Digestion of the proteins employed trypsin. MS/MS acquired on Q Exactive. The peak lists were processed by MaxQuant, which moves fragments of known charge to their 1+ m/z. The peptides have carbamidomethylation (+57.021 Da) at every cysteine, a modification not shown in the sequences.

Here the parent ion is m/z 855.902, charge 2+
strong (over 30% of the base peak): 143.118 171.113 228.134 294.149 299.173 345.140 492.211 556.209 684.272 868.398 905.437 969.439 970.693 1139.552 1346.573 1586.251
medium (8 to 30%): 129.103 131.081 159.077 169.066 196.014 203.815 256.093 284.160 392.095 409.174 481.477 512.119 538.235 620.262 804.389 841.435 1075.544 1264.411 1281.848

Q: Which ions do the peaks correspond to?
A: 294.15: y2, 409.17: y3, 556.21: y4, 684.27: y5, 868.40: y7, 969.44: y8, 1139.55: y10, 171.11: b2, 228.13: b3, 129.10: y1-H2O, 492.21: y4-CH4SO, 804.39: y7-CH4SO, 905.44: y8-CH4SO, 1075.54: y10-CH4SO, 143.12: a2, 131.08: GT-CO internal, 159.08: GT internal, 299.17: QGI internal, 345.14: TDQ internal

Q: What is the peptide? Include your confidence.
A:
#1 VAGTDQGITALQM[Oxidation]DM[Oxidation]K - 99%

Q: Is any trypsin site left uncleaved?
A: No.